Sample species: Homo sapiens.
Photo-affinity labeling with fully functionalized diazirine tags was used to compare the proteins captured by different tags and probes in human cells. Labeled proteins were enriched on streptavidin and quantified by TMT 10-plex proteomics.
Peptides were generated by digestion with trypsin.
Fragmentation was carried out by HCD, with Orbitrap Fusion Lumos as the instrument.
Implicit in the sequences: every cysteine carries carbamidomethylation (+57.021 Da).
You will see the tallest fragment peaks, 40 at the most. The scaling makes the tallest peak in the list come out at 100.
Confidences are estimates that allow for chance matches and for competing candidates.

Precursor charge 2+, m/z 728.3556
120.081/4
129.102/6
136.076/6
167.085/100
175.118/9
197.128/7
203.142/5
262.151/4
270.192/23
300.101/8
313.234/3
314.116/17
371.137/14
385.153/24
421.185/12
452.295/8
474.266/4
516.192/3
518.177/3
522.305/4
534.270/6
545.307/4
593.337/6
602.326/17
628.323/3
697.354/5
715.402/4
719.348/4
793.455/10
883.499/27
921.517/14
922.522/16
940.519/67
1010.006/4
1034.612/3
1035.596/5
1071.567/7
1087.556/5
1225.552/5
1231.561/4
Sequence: (+27.99)-MGPAMGPALGAGIER
How sure: 85%
Could also be: none close
Modified residues: formylation on the N-terminus; Error: -3.0 ppm; Explained intensity: 39%; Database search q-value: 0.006; From protein: Heterogeneous nuclear ribonucleoprotein M (HNRNPM, P52272); Location: 592-606; Taxon: Homo sapiens; Order not fixed by the main ion series: M1-P3, P7-A8, G12-E14
Marked peaks:
y1: 175.118
y4: 474.266
y5: 545.307
y6: 602.326
y7: 715.402
y9: 883.499
y10: 940.519
y11: 1071.567
b3: 314.116
b4: 385.153
b5: 516.192
precursor-H2O++: 719.348